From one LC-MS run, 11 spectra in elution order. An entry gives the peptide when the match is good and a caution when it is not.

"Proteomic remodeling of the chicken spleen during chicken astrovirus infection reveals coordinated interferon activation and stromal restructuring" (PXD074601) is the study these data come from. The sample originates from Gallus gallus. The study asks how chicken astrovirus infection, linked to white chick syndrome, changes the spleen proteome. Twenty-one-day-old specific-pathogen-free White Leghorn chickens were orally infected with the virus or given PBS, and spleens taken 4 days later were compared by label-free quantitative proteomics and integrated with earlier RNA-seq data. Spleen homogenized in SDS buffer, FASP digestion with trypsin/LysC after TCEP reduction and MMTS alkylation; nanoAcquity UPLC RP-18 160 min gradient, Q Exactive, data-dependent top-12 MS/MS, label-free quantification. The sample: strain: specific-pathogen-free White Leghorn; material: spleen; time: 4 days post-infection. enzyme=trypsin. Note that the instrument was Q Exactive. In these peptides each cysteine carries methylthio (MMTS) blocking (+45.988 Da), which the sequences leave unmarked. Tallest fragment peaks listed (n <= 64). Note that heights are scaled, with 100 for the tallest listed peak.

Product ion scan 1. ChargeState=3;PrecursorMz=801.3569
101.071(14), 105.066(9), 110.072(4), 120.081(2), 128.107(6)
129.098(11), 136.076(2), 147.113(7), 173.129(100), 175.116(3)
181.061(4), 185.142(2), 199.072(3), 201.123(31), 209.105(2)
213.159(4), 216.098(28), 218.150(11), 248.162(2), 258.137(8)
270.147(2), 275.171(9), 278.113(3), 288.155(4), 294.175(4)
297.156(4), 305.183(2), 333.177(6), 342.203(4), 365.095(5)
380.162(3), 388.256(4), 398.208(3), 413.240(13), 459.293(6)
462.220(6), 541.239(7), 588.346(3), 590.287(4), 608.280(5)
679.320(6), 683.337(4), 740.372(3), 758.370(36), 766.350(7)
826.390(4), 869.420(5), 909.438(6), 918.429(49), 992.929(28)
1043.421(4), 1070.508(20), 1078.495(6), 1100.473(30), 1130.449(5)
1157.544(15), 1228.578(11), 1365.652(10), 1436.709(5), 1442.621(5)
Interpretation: TVSQCPSSQAHASPSQPAQEDAK selected as M+2, 99%
Intensity explained: 71%
Protein match: La ribonucleoprotein 1, translational regulator (LARP1, A0A8V0Z015)
Residues: 1011-1033
Order not shown by the fragments: T1-V2, P6-S7, S8-A10, P14-Q16, P17-Q19
Identified fragments:
101.071(14) immonium Q, 105.066(9) ?, 110.072(4) immonium H, 120.081(2) ?, 128.107(6) ?
129.098(11) ?, 136.076(2) ?, 147.113(7) y1, 173.129(100) a2, 175.116(3) ?
181.061(4) ?, 185.142(2) ?, 199.072(3) ?, 201.123(31) b2, 209.105(2) int. AH
213.159(4) ?, 216.098(28) int. SQ, 218.150(11) y2, 248.162(2) ?, 258.137(8) ?
270.147(2) b3-H2O, 275.171(9) ?, 278.113(3) ?, 288.155(4) b3, 294.175(4) ?
297.156(4) int. QPA, 305.183(2) ?, 333.177(6) y3, 342.203(4) ?, 365.095(5) int. SQC
380.162(3) ?, 388.256(4) ?, 398.208(3) b4-H2O, 413.240(13) ?, 459.293(6) ?
462.220(6) y4, 541.239(7) ?, 588.346(3) ?, 590.287(4) ?, 608.280(5) int. PSSQAH
679.320(6) ?, 683.337(4) ?, 740.372(3) ?, 758.370(36) y7, 766.350(7) ?
826.390(4) y16(2+), 869.420(5) ?, 909.438(6) ?, 918.429(49) y18(2+), 992.929(28) y19(2+)
1043.421(4) ?, 1070.508(20) y10, 1078.495(6) ?, 1100.473(30) y21(2+), 1130.449(5) ?
1157.544(15) y11, 1228.578(11) y12, 1365.652(10) y13, 1436.709(5) ?, 1442.621(5) ?

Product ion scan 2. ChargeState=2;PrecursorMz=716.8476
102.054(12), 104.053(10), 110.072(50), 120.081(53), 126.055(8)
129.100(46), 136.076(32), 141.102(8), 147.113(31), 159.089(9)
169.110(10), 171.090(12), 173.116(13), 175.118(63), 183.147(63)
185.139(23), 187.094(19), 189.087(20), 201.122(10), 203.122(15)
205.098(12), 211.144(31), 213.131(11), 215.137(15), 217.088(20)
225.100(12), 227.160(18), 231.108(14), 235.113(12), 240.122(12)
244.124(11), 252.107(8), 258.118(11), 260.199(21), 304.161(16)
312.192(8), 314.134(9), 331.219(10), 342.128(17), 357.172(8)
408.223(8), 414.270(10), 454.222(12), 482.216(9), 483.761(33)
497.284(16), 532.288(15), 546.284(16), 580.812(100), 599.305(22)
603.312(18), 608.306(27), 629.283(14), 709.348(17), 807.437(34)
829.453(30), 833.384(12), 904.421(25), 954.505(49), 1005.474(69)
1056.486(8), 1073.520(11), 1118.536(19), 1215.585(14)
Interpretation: SEPLTAEDEEALK selected as M+1, 99%
Intensity explained: 23%
Protein match: Bromodomain adjacent to zinc finger domain protein 1A (BAZ1A, A0A8V0XR86)
Residues: 767-779
Order not shown by the fragments: S1-E2, E7-A11
Identified fragments:
102.054(12) immonium E, 104.053(10) ?, 110.072(50) ?, 120.081(53) ?, 126.055(8) ?
129.100(46) y1-H2O, 136.076(32) ?, 141.102(8) ?, 147.113(31) y1, 159.089(9) ?
169.110(10) ?, 171.090(12) ?, 173.116(13) ?, 175.118(63) ?, 183.147(63) ?
185.139(23) ?, 187.094(19) ?, 189.087(20) a2, 201.122(10) ?, 203.122(15) ?
205.098(12) ?, 211.144(31) ?, 213.131(11) ?, 215.137(15) ?, 217.088(20) ?
225.100(12) ?, 227.160(18) ?, 231.108(14) ?, 235.113(12) ?, 240.122(12) ?
244.124(11) ?, 252.107(8) ?, 258.118(11) ?, 260.199(21) y2, 304.161(16) ?
312.192(8) ?, 314.134(9) b3, 331.219(10) ?, 342.128(17) ?, 357.172(8) ?
408.223(8) ?, 414.270(10) ?, 454.222(12) ?, 482.216(9) ?, 483.761(33) ?
497.284(16) ?, 532.288(15) ?, 546.284(16) ?, 580.812(100) ?, 599.305(22) b6
603.312(18) ?, 608.306(27) y11(2+), 629.283(14) ?, 709.348(17) ?, 807.437(34) ?
829.453(30) ?, 833.384(12) y7, 904.421(25) y8, 954.505(49) ?, 1005.474(69) y9
1056.486(8) ?, 1073.520(11) ?, 1118.536(19) y10, 1215.585(14) ?

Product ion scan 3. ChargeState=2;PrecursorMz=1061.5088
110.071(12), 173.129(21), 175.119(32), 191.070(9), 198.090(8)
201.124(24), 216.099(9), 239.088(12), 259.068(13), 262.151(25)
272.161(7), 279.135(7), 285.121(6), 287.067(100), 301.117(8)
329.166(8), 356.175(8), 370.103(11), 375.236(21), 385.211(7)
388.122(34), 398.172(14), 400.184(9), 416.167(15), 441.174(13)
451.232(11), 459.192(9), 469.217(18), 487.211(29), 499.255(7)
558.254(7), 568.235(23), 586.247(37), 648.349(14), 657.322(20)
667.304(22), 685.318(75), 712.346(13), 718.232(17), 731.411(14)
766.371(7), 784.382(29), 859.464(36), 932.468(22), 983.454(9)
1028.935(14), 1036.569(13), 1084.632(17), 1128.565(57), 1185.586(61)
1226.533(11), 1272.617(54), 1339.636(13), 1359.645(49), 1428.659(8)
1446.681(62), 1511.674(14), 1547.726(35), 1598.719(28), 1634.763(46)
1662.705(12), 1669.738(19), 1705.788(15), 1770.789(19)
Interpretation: SLAGSASTSSSGPGDQNELLSR selected as M+1, 99%
Intensity explained: 43%
Protein match: Elongation factor 1-delta (EEF1D, A0A8V0Y322)
Residues: 496-517
Order not shown by the fragments: S1-L2, G4-S5, P13-D15, N17-L19
Identified fragments:
110.071(12) ?, 173.129(21) a2, 175.119(32) y1, 191.070(9) ?, 198.090(8) ?
201.124(24) b2, 216.099(9) int. AGS, 239.088(12) ?, 259.068(13) ?, 262.151(25) y2
272.161(7) b3, 279.135(7) ?, 285.121(6) ?, 287.067(100) ?, 301.117(8) int. GDQ
329.166(8) ?, 356.175(8) ?, 370.103(11) ?, 375.236(21) y3, 385.211(7) ?
388.122(34) ?, 398.172(14) ?, 400.184(9) ?, 416.167(15) ?, 441.174(13) ?
451.232(11) ?, 459.192(9) ?, 469.217(18) ?, 487.211(29) ?, 499.255(7) ?
558.254(7) ?, 568.235(23) ?, 586.247(37) ?, 648.349(14) ?, 657.322(20) b8-H2O
667.304(22) ?, 685.318(75) ?, 712.346(13) ?, 718.232(17) ?, 731.411(14) y6
766.371(7) ?, 784.382(29) ?, 859.464(36) y7, 932.468(22) ?, 983.454(9) ?
1028.935(14) ?, 1036.569(13) ?, 1084.632(17) ?, 1128.565(57) y10, 1185.586(61) y11
1226.533(11) ?, 1272.617(54) y12, 1339.636(13) ?, 1359.645(49) y13, 1428.659(8) ?
1446.681(62) y14, 1511.674(14) ?, 1547.726(35) y15, 1598.719(28) ?, 1634.763(46) y16
1662.705(12) ?, 1669.738(19) ?, 1705.788(15) y17, 1770.789(19) ?

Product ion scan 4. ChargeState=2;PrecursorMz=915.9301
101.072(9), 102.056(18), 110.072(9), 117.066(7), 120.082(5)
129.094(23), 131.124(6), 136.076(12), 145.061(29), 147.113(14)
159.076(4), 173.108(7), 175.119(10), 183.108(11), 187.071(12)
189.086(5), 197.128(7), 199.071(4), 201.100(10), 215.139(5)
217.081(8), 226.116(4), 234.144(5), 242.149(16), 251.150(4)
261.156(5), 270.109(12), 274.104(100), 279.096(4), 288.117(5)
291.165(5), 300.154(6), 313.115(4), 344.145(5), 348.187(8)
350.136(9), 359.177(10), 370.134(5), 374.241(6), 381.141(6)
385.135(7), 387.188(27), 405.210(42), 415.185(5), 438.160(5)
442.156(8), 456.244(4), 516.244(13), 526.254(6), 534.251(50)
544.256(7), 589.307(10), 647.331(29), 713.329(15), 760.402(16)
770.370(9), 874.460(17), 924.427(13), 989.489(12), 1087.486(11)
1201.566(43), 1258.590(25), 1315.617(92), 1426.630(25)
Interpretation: SGELQGGPDDNLIEGGGSK selected as M+1, 99%
Intensity explained: 74%
Protein match: Exocyst complex component Sec8 (EXOC4, A0A8V0XRT2)
Residues: 453-471
Order not shown by the fragments: S1-G2, P8-D9, N11-L12
Identified fragments:
101.072(9) immonium Q, 102.056(18) immonium E, 110.072(9) ?, 117.066(7) a2, 120.082(5) ?
129.094(23) ?, 131.124(6) ?, 136.076(12) ?, 145.061(29) b2, 147.113(14) y1
159.076(4) int. GE-CO, 173.108(7) ?, 175.119(10) ?, 183.108(11) ?, 187.071(12) int. GE
189.086(5) ?, 197.128(7) ?, 199.071(4) ?, 201.100(10) ?, 215.139(5) ?
217.081(8) ?, 226.116(4) ?, 234.144(5) y2, 242.149(16) int. LQ, 251.150(4) ?
261.156(5) ?, 270.109(12) int. GPD, 274.104(100) b3, 279.096(4) ?, 288.117(5) ?
291.165(5) y3, 300.154(6) int. GEL, 313.115(4) ?, 344.145(5) ?, 348.187(8) y4
350.136(9) ?, 359.177(10) ?, 370.134(5) ?, 374.241(6) ?, 381.141(6) ?
385.135(7) int. GPDD, 387.188(27) b4, 405.210(42) y5, 415.185(5) ?, 438.160(5) ?
442.156(8) int. PDDN, 456.244(4) int. DNLI, 516.244(13) y6-H2O, 526.254(6) ?, 534.251(50) y6
544.256(7) y11-NH3(2+), 589.307(10) ?, 647.331(29) y7, 713.329(15) y15-H2O(2+), 760.402(16) ?
770.370(9) y16-NH3(2+), 874.460(17) y9, 924.427(13) ?, 989.489(12) y10, 1087.486(11) y11-NH3
1201.566(43) y12, 1258.590(25) y13, 1315.617(92) y14, 1426.630(25) y15-NH3

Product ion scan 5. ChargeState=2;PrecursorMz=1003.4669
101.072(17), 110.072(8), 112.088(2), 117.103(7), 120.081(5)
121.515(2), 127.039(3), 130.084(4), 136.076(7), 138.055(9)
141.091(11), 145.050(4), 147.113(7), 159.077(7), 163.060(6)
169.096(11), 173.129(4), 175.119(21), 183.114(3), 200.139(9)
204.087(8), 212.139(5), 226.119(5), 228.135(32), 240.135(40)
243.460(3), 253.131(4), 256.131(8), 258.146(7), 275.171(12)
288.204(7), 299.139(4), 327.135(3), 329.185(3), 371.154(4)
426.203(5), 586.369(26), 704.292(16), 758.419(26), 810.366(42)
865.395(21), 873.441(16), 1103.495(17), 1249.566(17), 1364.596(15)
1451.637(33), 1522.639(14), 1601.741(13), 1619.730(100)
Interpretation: GTVQPASNFN[Deamidated]DDGDAQVLR selected as M+1, 50%; alternatively GTVQPASN[Deamidated]FNDDGDAQVLR selected as M+1, 40%; alternatively another sequence or form, 10%
Identified fragments, assuming the first:
101.072(17) immonium Q, 110.072(8) ?, 112.088(2) immonium R-NH3, 117.103(7) ?, 120.081(5) immonium F
121.515(2) ?, 127.039(3) ?, 130.084(4) ?, 136.076(7) ?, 138.055(9) ?
141.091(11) ?, 145.050(4) ?, 147.113(7) ?, 159.077(7) b2, 163.060(6) ?
169.096(11) int. PA, 173.129(4) ?, 175.119(21) y1, 183.114(3) ?, 200.139(9) int. VQ-CO
204.087(8) ?, 212.139(5) ?, 226.119(5) int. QP, 228.135(32) int. VQ, 240.135(40) b3-H2O
243.460(3) ?, 253.131(4) ?, 256.131(8) int. PAS, 258.146(7) b3, 275.171(12) ?
288.204(7) y2, 299.139(4) ?, 327.135(3) ?, 329.185(3) ?, 371.154(4) ?
426.203(5) ?, 586.369(26) y5, 704.292(16) ?, 758.419(26) y7, 810.366(42) y15(2+)
865.395(21) y16-H2O(2+), 873.441(16) y8, 1103.495(17) y10, 1249.566(17) ?, 1364.596(15) y12
1451.637(33) y13, 1522.639(14) ?, 1601.741(13) y15-H2O, 1619.730(100) y15

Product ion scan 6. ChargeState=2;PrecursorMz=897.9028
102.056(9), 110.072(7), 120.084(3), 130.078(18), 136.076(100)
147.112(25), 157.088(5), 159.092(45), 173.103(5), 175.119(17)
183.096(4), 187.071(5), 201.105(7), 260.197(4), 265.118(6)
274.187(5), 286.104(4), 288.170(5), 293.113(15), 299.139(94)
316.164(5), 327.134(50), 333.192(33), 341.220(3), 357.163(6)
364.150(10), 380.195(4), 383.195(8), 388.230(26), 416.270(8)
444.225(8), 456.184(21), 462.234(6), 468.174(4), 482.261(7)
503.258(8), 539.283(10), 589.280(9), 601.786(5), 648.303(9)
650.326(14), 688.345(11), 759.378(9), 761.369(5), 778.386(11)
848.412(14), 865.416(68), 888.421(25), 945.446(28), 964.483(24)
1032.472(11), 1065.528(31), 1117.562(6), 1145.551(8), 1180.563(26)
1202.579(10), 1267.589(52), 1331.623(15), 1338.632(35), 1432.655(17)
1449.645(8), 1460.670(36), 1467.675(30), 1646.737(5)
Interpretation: YYEASDTVSQFDNVR selected as M+1, 99%
Intensity explained: 58%
Protein match: SWI/SNF related BAF chromatin remodeling complex subunit C2 (SMARCC2, A0A8V1A2V3)
Residues: 14-28
Order not shown by the fragments: none
Identified fragments:
102.056(9) immonium E, 110.072(7) ?, 120.084(3) ?, 130.078(18) ?, 136.076(100) immonium Y
147.112(25) ?, 157.088(5) ?, 159.092(45) ?, 173.103(5) ?, 175.119(17) y1
183.096(4) ?, 187.071(5) ?, 201.105(7) ?, 260.197(4) ?, 265.118(6) int. YE-CO
274.187(5) y2, 286.104(4) ?, 288.170(5) ?, 293.113(15) int. YE, 299.139(94) a2
316.164(5) ?, 327.134(50) b2, 333.192(33) ?, 341.220(3) ?, 357.163(6) ?
364.150(10) int. YEA, 380.195(4) ?, 383.195(8) ?, 388.230(26) y3, 416.270(8) ?
444.225(8) ?, 456.184(21) ?, 462.234(6) int. VSQF, 468.174(4) ?, 482.261(7) ?
503.258(8) y4, 539.283(10) ?, 589.280(9) ?, 601.786(5) ?, 648.303(9) ?
650.326(14) y5, 688.345(11) ?, 759.378(9) ?, 761.369(5) y6-NH3, 778.386(11) y6
848.412(14) ?, 865.416(68) y7, 888.421(25) ?, 945.446(28) ?, 964.483(24) y8
1032.472(11) ?, 1065.528(31) y9, 1117.562(6) ?, 1145.551(8) ?, 1180.563(26) y10
1202.579(10) ?, 1267.589(52) y11, 1331.623(15) ?, 1338.632(35) y12, 1432.655(17) ?
1449.645(8) y13-H2O, 1460.670(36) ?, 1467.675(30) y13, 1646.737(5) ?

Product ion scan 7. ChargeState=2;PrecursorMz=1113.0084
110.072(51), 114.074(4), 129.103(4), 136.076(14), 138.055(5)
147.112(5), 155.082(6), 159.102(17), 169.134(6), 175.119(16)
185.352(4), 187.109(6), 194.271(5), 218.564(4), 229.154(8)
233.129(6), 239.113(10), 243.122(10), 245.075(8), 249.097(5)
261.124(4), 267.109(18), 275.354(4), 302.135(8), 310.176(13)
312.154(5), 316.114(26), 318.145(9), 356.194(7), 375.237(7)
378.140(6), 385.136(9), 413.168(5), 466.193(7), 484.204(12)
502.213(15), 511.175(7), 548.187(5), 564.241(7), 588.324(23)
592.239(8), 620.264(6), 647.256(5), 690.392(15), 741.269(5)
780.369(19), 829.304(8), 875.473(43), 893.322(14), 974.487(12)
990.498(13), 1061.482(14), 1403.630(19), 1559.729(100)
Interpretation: SVDEAYPVDEEN[Deamidated]GGAPAFSLR selected as M+1, 85%; alternatively another sequence or form, 15%
Intensity explained: 48%
Protein match: Uncharacterized protein (LOC424740, A0A8V1A7W5)
Residues: 218-238
Order not shown by the fragments: S1-V2, E4-A5, P7-E11, G13-A15, P16-F18, S19-L20
Identified fragments:
110.072(51) ?, 114.074(4) ?, 129.103(4) ?, 136.076(14) immonium Y, 138.055(5) ?
147.112(5) ?, 155.082(6) ?, 159.102(17) ?, 169.134(6) ?, 175.119(16) y1
185.352(4) ?, 187.109(6) b2, 194.271(5) ?, 218.564(4) ?, 229.154(8) ?
233.129(6) int. YP-CO, 239.113(10) ?, 243.122(10) ?, 245.075(8) int. DE, 249.097(5) ?
261.124(4) int. YP, 267.109(18) ?, 275.354(4) ?, 302.135(8) b3, 310.176(13) ?
312.154(5) int. PVD, 316.114(26) int. DEA, 318.145(9) ?, 356.194(7) ?, 375.237(7) y3
378.140(6) ?, 385.136(9) ?, 413.168(5) b4-H2O, 466.193(7) ?, 484.204(12) b5-H2O
502.213(15) b5, 511.175(7) ?, 548.187(5) ?, 564.241(7) ?, 588.324(23) ?
592.239(8) ?, 620.264(6) ?, 647.256(5) ?, 690.392(15) y6, 741.269(5) ?
780.369(19) y15(2+), 829.304(8) ?, 875.473(43) y9, 893.322(14) ?, 974.487(12) ?
990.498(13) y10, 1061.482(14) ?, 1403.630(19) ?, 1559.729(100) y15

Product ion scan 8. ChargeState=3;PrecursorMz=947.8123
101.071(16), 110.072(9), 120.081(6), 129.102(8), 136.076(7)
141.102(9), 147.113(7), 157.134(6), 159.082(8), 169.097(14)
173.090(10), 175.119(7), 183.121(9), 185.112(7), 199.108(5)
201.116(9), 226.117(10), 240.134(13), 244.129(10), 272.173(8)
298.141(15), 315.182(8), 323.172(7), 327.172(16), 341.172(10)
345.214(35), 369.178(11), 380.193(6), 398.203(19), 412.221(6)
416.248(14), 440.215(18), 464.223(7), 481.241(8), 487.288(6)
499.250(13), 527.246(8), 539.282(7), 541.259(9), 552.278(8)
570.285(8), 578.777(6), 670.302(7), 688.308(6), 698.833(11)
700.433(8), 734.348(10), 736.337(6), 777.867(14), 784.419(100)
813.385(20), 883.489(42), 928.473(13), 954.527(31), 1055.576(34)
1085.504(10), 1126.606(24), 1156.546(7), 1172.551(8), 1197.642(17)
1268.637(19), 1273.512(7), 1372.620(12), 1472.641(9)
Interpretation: ASPAATADVTEAATDVTAAATAVPAEAAPTK selected as M+1, 99%
Intensity explained: 64%
Protein match: High molecular mass nuclear antigen (O57580)
Residues: 1003-1033
Order not shown by the fragments: A1-A5, D8-A12, T14-D15, V16-A18, P24-E26, P29-T30
Identified fragments:
101.071(16) ?, 110.072(9) ?, 120.081(6) ?, 129.102(8) y1-H2O, 136.076(7) ?
141.102(9) int. PA-CO, 147.113(7) y1, 157.134(6) ?, 159.082(8) ?, 169.097(14) int. PA
173.090(10) int. AT, 175.119(7) ?, 183.121(9) ?, 185.112(7) ?, 199.108(5) int. PT
201.116(9) ?, 226.117(10) int. AAT-H2O, 240.134(13) int. PAA, 244.129(10) int. AAT, 272.173(8) ?
298.141(15) int. PAE, 315.182(8) ?, 323.172(7) ?, 327.172(16) ?, 341.172(10) ?
345.214(35) y3, 369.178(11) int. PAEA, 380.193(6) b5-H2O, 398.203(19) b5, 412.221(6) int. PAATA
416.248(14) y4, 440.215(18) int. PAEAA, 464.223(7) ?, 481.241(8) b6-H2O, 487.288(6) y5
499.250(13) b6, 527.246(8) int. PAATAD, 539.282(7) ?, 541.259(9) ?, 552.278(8) b7-H2O
570.285(8) b7, 578.777(6) ?, 670.302(7) ?, 688.308(6) ?, 698.833(11) ?
700.433(8) ?, 734.348(10) ?, 736.337(6) ?, 777.867(14) ?, 784.419(100) y8
813.385(20) ?, 883.489(42) y9, 928.473(13) ?, 954.527(31) y10, 1055.576(34) y11
1085.504(10) b12, 1126.606(24) y12, 1156.546(7) b13, 1172.551(8) ?, 1197.642(17) y13
1268.637(19) ?, 1273.512(7) ?, 1372.620(12) b15, 1472.641(9) ?

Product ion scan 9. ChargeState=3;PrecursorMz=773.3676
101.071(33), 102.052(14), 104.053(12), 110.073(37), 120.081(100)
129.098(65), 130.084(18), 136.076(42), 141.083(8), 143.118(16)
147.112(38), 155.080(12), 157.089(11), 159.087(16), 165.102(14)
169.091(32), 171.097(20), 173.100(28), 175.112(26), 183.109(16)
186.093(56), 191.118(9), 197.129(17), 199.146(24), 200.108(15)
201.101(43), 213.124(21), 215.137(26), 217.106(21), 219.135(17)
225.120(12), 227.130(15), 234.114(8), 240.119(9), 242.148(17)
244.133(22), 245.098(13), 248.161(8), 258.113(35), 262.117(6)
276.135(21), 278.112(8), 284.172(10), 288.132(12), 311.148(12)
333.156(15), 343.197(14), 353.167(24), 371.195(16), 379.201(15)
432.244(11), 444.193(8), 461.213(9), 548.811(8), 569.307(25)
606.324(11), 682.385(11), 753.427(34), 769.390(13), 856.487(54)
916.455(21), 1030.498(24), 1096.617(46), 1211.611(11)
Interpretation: AEGIIEENTDNVNFYNIMTK selected as M+3, 70%; alternatively AEGIIEEN[Deamidated]TDNVNFYNIMTK selected as M+2, 10%; alternatively AEGIIEENTDN[Deamidated]VNFYNIMTK selected as M+2, 10%
Identified fragments, assuming the first:
101.071(33) ?, 102.052(14) ?, 104.053(12) immonium M, 110.073(37) ?, 120.081(100) immonium F
129.098(65) ?, 130.084(18) y1-NH3, 136.076(42) immonium Y, 141.083(8) ?, 143.118(16) ?
147.112(38) y1, 155.080(12) ?, 157.089(11) ?, 159.087(16) ?, 165.102(14) ?
169.091(32) ?, 171.097(20) ?, 173.100(28) ?, 175.112(26) ?, 183.109(16) ?
186.093(56) ?, 191.118(9) ?, 197.129(17) ?, 199.146(24) ?, 200.108(15) ?
201.101(43) ?, 213.124(21) ?, 215.137(26) ?, 217.106(21) ?, 219.135(17) ?
225.120(12) ?, 227.130(15) ?, 234.114(8) ?, 240.119(9) ?, 242.148(17) ?
244.133(22) ?, 245.098(13) ?, 248.161(8) y2, 258.113(35) b3, 262.117(6) ?
276.135(21) ?, 278.112(8) ?, 284.172(10) ?, 288.132(12) ?, 311.148(12) ?
333.156(15) ?, 343.197(14) a4, 353.167(24) ?, 371.195(16) b4, 379.201(15) y3
432.244(11) ?, 444.193(8) ?, 461.213(9) ?, 548.811(8) ?, 569.307(25) ?
606.324(11) y5, 682.385(11) ?, 753.427(34) ?, 769.390(13) y6, 856.487(54) ?
916.455(21) y7, 1030.498(24) y8, 1096.617(46) ?, 1211.611(11) ?

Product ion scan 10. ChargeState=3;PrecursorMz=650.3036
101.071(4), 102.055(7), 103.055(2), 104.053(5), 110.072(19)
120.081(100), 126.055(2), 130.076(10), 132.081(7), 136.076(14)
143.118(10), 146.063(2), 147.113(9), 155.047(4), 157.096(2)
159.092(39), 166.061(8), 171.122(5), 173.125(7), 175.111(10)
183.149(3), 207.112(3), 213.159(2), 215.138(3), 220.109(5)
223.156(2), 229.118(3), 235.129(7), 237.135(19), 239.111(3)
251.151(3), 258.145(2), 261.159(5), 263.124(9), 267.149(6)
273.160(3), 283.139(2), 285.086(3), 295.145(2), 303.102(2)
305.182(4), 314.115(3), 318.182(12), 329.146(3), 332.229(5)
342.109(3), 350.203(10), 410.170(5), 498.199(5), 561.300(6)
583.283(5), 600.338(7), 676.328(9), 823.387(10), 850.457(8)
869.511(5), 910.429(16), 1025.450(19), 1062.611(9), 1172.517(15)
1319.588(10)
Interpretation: WN[Deamidated]GVGIFFDSFDNDGKK selected as M+2, 90%
Intensity explained: 54%
Protein match: Lectin, mannose binding 1 like (LMAN1L, Q5F3E6)
Residues: 137-153
Order not shown by the fragments: W1-I6, N13-D14, G15-K16
Identified fragments:
101.071(4) ?, 102.055(7) ?, 103.055(2) ?, 104.053(5) ?, 110.072(19) ?
120.081(100) immonium F, 126.055(2) ?, 130.076(10) ?, 132.081(7) ?, 136.076(14) ?
143.118(10) ?, 146.063(2) ?, 147.113(9) y1, 155.047(4) ?, 157.096(2) int. GV
159.092(39) immonium W, 166.061(8) ?, 171.122(5) ?, 173.125(7) ?, 175.111(10) ?
183.149(3) ?, 207.112(3) ?, 213.159(2) ?, 215.138(3) ?, 220.109(5) ?
223.156(2) ?, 229.118(3) ?, 235.129(7) ?, 237.135(19) ?, 239.111(3) ?
251.151(3) ?, 258.145(2) ?, 261.159(5) int. IF, 263.124(9) ?, 267.149(6) int. FF-CO
273.160(3) ?, 283.139(2) ?, 285.086(3) b2-NH3, 295.145(2) int. FF, 303.102(2) ?
305.182(4) ?, 314.115(3) ?, 318.182(12) int. GIF, 329.146(3) int. N[Deamidated]GVG, 332.229(5) y3
342.109(3) b3-NH3, 350.203(10) ?, 410.170(5) int. FFD, 498.199(5) b5-NH3, 561.300(6) y5
583.283(5) ?, 600.338(7) ?, 676.328(9) y6, 823.387(10) y7, 850.457(8) ?
869.511(5) ?, 910.429(16) y8, 1025.450(19) y9, 1062.611(9) ?, 1172.517(15) y10
1319.588(10) y11

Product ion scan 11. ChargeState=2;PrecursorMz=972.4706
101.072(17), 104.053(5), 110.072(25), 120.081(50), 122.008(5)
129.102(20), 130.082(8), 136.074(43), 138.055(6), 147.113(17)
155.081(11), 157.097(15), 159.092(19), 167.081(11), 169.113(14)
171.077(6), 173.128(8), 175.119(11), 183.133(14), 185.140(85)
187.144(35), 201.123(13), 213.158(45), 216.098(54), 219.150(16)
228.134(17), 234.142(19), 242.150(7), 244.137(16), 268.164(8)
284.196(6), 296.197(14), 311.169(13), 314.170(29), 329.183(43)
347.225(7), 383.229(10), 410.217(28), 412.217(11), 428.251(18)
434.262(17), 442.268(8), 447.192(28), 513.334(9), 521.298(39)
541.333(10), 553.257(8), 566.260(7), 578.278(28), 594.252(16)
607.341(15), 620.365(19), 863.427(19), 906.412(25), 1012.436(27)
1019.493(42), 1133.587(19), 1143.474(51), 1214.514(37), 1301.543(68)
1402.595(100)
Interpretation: VLTNLTSAMCNEVSSLSK selected as M+1, 99%
Intensity explained: 43%
Protein match: Family with sequence similarity 114 member A1 (FAM114A1, A0A8V0YQR5)
Residues: 483-500
Order not shown by the fragments: V1-L2, T3-N4, N11-E12
Identified fragments:
101.072(17) ?, 104.053(5) immonium M, 110.072(25) ?, 120.081(50) ?, 122.008(5) ?
129.102(20) y1-H2O, 130.082(8) ?, 136.074(43) ?, 138.055(6) ?, 147.113(17) y1
155.081(11) ?, 157.097(15) ?, 159.092(19) ?, 167.081(11) ?, 169.113(14) ?
171.077(6) ?, 173.128(8) ?, 175.119(11) ?, 183.133(14) ?, 185.140(85) ?
187.144(35) ?, 201.123(13) ?, 213.158(45) b2, 216.098(54) ?, 219.150(16) ?
228.134(17) ?, 234.142(19) y2, 242.150(7) ?, 244.137(16) ?, 268.164(8) ?
284.196(6) ?, 296.197(14) b3-H2O, 311.169(13) int. LTN-H2O, 314.170(29) ?, 329.183(43) int. LTN
347.225(7) y3, 383.229(10) ?, 410.217(28) ?, 412.217(11) ?, 428.251(18) b4
434.262(17) y4, 442.268(8) ?, 447.192(28) ?, 513.334(9) a5, 521.298(39) y5
541.333(10) b5, 553.257(8) ?, 566.260(7) ?, 578.278(28) ?, 594.252(16) ?
607.341(15) ?, 620.365(19) y6, 863.427(19) y8, 906.412(25) ?, 1012.436(27) y9
1019.493(42) ?, 1133.587(19) ?, 1143.474(51) y10, 1214.514(37) y11, 1301.543(68) y12
1402.595(100) y13